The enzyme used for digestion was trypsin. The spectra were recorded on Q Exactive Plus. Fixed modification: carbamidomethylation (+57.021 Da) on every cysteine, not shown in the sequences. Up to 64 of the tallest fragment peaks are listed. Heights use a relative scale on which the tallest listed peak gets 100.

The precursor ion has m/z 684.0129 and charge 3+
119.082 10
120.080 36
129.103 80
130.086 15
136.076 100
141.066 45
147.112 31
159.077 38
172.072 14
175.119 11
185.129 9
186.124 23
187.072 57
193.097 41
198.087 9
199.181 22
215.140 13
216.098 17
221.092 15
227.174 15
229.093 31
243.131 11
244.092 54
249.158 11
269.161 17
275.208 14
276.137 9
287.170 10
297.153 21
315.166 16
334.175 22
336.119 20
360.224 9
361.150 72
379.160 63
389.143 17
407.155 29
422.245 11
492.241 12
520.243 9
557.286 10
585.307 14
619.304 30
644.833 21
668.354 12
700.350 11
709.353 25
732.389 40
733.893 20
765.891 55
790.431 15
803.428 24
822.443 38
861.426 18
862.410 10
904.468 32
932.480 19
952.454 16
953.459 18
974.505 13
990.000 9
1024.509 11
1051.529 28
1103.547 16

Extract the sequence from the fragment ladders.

With a charge of 3+, the precursor at m/z 684.0129 amounts to 2049.017 Da as a neutral molecule.

y ions in order from the C-terminus, measured from water plus a proton (19.018):
y1 147.112: +128.094 = K
y2 275.208: +128.096 = K
y3 422.245: +147.037 = M(+15.99)
y4 585.307: +163.062 = Y
y5 732.389: +147.082 = F
y6 861.426: +129.037 = E
y7 974.505: +113.079 = L/I
y8 1103.547: +129.042 = E
Taking the last y ion from MH+ leaves 946.48 = residues left unassigned

b series, N-terminal end first, starting from the mass of a proton (1.007):
b? 187.072: +186.065 = perhaps W, or A + D, or E + G (order unknown)
b? 244.092: +57.020 = G
b? 407.155: +163.063 = Y
b? 520.243: +113.088 = L/I

b 520.243 plus y 1103.547 differs from the neutral mass plus two protons by 427.24 = residues left unassigned

Combined: (186.065 Da)GYL(427.24 Da)ELEFYM[Oxidation]KK. These steps give only the mass of each gap. Read L as L or I.

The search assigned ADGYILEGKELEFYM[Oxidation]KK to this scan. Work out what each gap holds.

- AD: calculated 186.064, observed 186.065
- LEGK: calculated 427.243, observed 427.24
Whole peptide: calculated 2049.013 Da, measured 2049.017.

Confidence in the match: confident
Labelled peaks:
m/z 120.08: immonium F
m/z 129.10: y1-H2O
m/z 130.09: y1-NH3
m/z 136.08: immonium Y
m/z 147.11: y1
m/z 159.08: a2
m/z 186.12: int(GK)
m/z 187.07: b2
m/z 193.10: int(GY-CO)
m/z 199.18: int(IL-CO)
m/z 216.10: a3
m/z 221.09: int(GY)
m/z 227.17: int(IL)
m/z 244.09: b3
m/z 275.21: y2
m/z 276.14: int(M[Oxidation]K)
m/z 297.15: int(EGK-H2O)
m/z 315.17: int(EGK)
m/z 334.18: int(GYI)
m/z 336.12: int(DGY)
m/z 379.16: a4
m/z 389.14: b4-H2O
m/z 407.16: b4
m/z 422.25: y3
m/z 520.24: b5
m/z 585.31: y4
m/z 644.83: y10^2
m/z 700.35: y11-H2O^2
m/z 709.35: y11^2
m/z 732.39: y5
m/z 765.89: y12^2
m/z 822.44: y13^2
m/z 861.43: y6
m/z 932.48: y15^2
m/z 952.45: b16^2
m/z 974.51: y7
m/z 990.00: y16^2
m/z 1103.55: y8